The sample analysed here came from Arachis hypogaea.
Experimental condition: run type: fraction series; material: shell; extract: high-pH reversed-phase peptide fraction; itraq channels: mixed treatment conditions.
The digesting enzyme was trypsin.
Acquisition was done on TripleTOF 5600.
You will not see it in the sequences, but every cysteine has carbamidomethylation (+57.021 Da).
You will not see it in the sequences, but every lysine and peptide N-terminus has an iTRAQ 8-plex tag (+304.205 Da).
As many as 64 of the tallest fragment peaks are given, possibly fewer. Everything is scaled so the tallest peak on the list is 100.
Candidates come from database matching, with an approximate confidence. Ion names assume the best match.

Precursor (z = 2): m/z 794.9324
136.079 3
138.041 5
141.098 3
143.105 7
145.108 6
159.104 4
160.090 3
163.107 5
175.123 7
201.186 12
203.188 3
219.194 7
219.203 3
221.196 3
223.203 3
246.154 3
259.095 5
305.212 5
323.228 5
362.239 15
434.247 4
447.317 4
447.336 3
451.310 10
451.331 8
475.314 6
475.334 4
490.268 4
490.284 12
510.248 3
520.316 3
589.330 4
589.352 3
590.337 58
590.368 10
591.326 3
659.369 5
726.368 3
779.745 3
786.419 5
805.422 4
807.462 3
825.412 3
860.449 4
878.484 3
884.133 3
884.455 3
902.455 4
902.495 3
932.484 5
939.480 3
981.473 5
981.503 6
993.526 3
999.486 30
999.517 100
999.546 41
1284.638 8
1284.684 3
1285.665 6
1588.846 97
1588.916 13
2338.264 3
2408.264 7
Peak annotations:
- 246.154: y2
- 490.284: y4
- 805.422: y7
- 902.455: y8
- 999.517: y9
- 362.239: b1
- 475.314: b2
- 590.337: b3
- 884.455: y8-H2O
- 981.503: y9-H2O
- 447.317: a2
- 786.419: precursor-NH3(2+)
- 1588.846: precursor
- 510.248: int. PPSLD
- 305.212: tag ion
ID: GIDPPSLDMLAR
Estimated probability: 0.98
Modified residues: only the fixed ones
Elemental formula: C62[13C]7H117N18[15N]O21S
Calculated mass: 1587.8597 Da
Matched intensity: 52%
Residues whose order the peaks leave open: S6-D8, M9-L10, A11-R12